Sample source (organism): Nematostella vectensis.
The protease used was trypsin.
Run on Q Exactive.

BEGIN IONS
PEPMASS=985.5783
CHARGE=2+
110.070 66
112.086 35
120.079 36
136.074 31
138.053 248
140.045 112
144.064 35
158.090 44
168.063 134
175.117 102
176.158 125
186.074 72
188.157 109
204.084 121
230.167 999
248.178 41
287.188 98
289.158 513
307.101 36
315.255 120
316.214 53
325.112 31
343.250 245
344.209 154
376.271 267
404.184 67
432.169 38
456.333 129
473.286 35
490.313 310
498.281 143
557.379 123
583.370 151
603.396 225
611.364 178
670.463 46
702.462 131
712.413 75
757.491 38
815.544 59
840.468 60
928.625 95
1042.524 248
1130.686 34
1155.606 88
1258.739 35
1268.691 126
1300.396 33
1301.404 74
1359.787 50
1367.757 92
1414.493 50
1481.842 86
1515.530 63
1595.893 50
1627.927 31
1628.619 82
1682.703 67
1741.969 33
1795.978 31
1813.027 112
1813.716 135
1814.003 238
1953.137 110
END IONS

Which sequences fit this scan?
(+229.16)-GGPGITQSDLLVINK(+229.16) (confidence 0.99)

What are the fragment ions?
cleaved tag at 230.17, y2 at 490.31, y1 at 376.27, b9 at 1042.52, y3 at 603.40, b5 at 611.36, b2 at 344.21, a5 at 583.37, b4 at 498.28, y4 at 702.46, b11 at 1268.69, b1 at 287.19, y6 at 928.63, b12 at 1367.76, b10 at 1155.61, b6 at 712.41, b7 at 840.47, y5 at 815.54, a2 at 316.21, y10 at 1359.79, TQSD internal at 432.17, y2-NH3 at 473.29, y9 at 1258.74, y8 at 1130.69

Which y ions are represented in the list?
y1, y2, y3, y4, y5, y6, y8, y9 and y10.

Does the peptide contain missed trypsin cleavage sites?
Zero.

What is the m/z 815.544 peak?
The ion at m/z 815.544 is y5, corresponding to the last 5 residues (LVINK), charge 1+.

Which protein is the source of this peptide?
CobW/HypB/UreG nucleotide-binding domain-containing protein (NEMVEDRAFT_v1g110033, A7S9M1), residues 166 to 180 (not unique: other genes encoding it, 1).